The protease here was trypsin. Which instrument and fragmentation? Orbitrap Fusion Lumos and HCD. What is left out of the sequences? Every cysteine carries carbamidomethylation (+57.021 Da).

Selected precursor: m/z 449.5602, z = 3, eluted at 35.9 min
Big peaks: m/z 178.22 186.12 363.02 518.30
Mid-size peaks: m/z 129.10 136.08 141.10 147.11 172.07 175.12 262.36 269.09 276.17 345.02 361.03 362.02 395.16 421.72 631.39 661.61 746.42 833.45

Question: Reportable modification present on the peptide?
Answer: Modified: yes (a diglycine remnant of ubiquitin on K9).

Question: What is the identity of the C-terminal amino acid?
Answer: It is arginine (R).

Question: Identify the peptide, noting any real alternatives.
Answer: {"NVGNESDIK(gg)TR": "secure, 99%"}

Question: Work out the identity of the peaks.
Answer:
m/z 175.12: y1
m/z 186.12: a2
m/z 276.17: y2
m/z 518.30: y3
m/z 631.39: y4
m/z 746.42: y5
m/z 833.45: y6

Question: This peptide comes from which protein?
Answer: 2-5A-dependent ribonuclease (RNASEL, Q05823), residues 598 to 608.